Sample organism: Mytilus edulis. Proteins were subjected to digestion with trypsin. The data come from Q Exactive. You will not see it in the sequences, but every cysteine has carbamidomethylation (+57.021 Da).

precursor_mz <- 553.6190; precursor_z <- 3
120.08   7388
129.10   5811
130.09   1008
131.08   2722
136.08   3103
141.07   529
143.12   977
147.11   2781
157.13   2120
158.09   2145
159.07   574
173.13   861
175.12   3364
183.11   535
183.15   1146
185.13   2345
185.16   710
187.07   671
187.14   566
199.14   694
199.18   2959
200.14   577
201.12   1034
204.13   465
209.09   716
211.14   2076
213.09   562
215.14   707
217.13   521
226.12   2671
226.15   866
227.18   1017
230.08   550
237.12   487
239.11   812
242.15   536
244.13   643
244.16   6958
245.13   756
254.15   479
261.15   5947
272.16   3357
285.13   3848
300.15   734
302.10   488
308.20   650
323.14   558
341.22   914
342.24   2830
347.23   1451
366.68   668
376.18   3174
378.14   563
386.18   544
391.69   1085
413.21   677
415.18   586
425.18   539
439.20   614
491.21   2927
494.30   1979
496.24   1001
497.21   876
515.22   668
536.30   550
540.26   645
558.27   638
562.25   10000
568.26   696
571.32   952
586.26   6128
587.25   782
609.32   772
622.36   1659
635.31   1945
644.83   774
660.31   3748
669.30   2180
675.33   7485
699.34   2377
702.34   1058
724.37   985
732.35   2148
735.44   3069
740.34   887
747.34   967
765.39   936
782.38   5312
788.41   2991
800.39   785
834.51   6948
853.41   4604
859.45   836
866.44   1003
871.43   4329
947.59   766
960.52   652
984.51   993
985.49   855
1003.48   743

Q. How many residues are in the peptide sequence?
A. The peptide is 15 residues long.

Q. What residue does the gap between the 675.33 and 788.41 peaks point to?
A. Observed 113.08, residue mass 113.08, matched to leucine or isoleucine (L/I).

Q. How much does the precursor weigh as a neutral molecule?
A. 1657.835 Da, where the mass equals 3 times (m/z − 1.00728).

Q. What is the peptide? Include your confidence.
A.
1. FHTEALTALLADDNK: very high, 99%

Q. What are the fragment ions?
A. Imm-F (120.08), y(1)-H2O (129.10), y(1)-NH3 (130.09), y(2)^2+ (131.08), y(1) (147.11), internal-AL-CO (157.13), internal-AD-CO (159.07), internal-AL (185.13), internal-AD (187.07), internal-LT-CO (187.14), internal-LL-CO (199.18), internal-LT (215.14), internal-LL (227.18), internal-DN (230.08), internal-HT (239.11), y(2)-NH3 (244.13), y(2) (261.15), b(2) (285.13), internal-LAD (300.15), internal-ADD (302.10), y(3) (376.18), b(3) (386.18), b(7)-H2O^2+ (391.69), internal-LADD (415.18), y(4) (491.21), b(4)-H2O (497.21), b(4) (515.22), y(5) (562.25), b(5)-H2O (568.26), b(5) (586.26), y(6) (675.33), b(6) (699.34), b(7)-H2O (782.38), y(7) (788.41), b(7) (800.39), b(8)-H2O (853.41), y(8) (859.45), b(8) (871.43), b(9) (984.51)